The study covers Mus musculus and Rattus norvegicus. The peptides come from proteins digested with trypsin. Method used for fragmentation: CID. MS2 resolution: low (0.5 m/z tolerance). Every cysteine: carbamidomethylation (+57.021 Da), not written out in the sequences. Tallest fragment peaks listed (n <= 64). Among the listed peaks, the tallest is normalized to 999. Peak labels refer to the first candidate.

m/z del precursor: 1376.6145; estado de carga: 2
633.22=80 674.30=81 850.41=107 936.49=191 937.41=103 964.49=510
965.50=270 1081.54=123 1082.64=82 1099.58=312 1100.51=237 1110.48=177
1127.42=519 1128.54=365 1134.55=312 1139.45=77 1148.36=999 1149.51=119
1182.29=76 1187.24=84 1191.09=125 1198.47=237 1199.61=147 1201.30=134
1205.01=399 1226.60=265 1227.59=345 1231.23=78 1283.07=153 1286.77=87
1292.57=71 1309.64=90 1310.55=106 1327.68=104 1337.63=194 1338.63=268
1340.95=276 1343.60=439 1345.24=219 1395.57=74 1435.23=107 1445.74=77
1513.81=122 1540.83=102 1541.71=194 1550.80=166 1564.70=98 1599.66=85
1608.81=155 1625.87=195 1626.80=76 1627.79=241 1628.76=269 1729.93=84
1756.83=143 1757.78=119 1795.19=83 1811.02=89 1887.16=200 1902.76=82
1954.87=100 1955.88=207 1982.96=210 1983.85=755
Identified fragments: y9+ (964.49), y10+ (1127.42), y11+ (1226.60), y13+ (1540.83), y14+ (1627.79), y15+ (1756.83), y17+ (1982.96), y19++ (1099.58), y20++ (1148.36), y21++ (1205.01), b15+ (1625.87), y6-NH3+ (674.30), y10-NH3+ (1110.48), y12-NH3+ (1337.63), b9-NH3+ (850.41), b15-NH3+ (1608.81), y9+ M+1 (965.50), y10+ M+1 (1128.54), b15+ M+1 (1626.80), y14+ M+1 (1628.76), y15+ M+1 (1757.78)
Proposed peptides:
1. STGVLPTNPEESWQVYS[+27.9949]SAQDSEGR, probability 15%
2. STGVLPTNPEESWQVYSS[+27.9949]AQDSEGR, probability 10%
3. STGVLPTNPEESWQVYSSAQDS[+27.9949]EGR, probability 10%
The peaks do not settle the modification site.